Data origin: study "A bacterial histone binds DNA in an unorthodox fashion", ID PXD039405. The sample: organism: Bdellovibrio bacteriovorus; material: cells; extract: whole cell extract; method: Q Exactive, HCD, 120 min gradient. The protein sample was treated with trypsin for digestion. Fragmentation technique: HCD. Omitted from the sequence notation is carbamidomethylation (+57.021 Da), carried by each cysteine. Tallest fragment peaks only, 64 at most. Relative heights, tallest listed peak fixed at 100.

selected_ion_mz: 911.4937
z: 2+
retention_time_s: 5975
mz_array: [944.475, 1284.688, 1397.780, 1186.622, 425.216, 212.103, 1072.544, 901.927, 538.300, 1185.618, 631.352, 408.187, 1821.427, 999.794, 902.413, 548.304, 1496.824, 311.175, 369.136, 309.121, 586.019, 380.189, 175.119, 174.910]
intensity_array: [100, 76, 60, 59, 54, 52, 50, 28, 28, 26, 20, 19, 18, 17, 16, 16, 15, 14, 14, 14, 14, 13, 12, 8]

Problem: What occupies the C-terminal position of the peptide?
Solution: Residue: arginine (R).

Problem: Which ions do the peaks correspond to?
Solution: 944.475 -> y9+; 1284.688 -> y12+; 1397.780 -> y13+; 425.216 -> b4+; 212.103 -> b2+; 1072.544 -> y10+; 538.300 -> b5+; 1185.618 -> y11+; 631.352 -> y6+; 408.187 -> b4-NH3+; 1496.824 -> y14+; 309.121 -> b3-NH3+; 175.119 -> y1+

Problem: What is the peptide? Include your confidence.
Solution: NPNVIVIQPTDNSALAR [near certain, 99%]

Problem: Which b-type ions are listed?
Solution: b2, b4 and b5.

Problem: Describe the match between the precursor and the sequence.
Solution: Error in ppm: -0.9 (calculated m/z 911.4945).